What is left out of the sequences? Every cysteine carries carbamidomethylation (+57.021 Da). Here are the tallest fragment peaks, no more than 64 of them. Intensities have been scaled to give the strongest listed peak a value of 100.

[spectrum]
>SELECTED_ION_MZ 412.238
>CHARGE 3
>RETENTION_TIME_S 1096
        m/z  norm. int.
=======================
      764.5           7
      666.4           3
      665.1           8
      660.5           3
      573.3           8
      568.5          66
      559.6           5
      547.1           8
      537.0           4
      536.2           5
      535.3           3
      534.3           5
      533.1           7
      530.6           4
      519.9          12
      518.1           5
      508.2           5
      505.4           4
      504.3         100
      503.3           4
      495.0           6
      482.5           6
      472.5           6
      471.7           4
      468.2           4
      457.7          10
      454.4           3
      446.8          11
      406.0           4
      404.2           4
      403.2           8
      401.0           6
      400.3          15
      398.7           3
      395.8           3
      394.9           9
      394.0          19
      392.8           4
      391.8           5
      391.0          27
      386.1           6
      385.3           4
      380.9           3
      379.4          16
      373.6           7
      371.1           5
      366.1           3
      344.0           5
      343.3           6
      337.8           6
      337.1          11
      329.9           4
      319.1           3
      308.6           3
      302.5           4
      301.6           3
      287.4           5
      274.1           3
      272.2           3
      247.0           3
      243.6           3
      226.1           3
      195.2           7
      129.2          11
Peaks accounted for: y2 272.2; y5 665.1; y6 764.5; y7^2+ 446.8; y8^2+ 504.3; y9^2+ 568.5; y9^3+ 379.4; b3 343.3
Putative peptide: VKDKVFM[Oxidation]VPR, 0.99
Chemical formula: C56H95N15O14S
Monoisotopic mass: 1233.6904 Da
Intensity explained: 39%
Backbone bonds with an ion: 6 of 9
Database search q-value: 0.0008
Taxon: Trichococcus patagoniensis
Measured neutral mass: 1233.692 Da
Stretches of unproven order: F6-V8, P9-R10

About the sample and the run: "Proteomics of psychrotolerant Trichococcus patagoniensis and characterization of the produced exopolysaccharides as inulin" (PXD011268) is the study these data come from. The sample comes from Trichococcus patagoniensis. Experimental condition: strain: DSM 18806T; material: cells; treatment: growth at 30 °C; extract: French press lysate, in-gel tryptic digest; fraction: gel slice b. Digestion enzyme: trypsin. The mass spectrometer used was LTQ Orbitrap, with CID as the fragmentation method. Fragment m/z values are accurate only to about 0.5.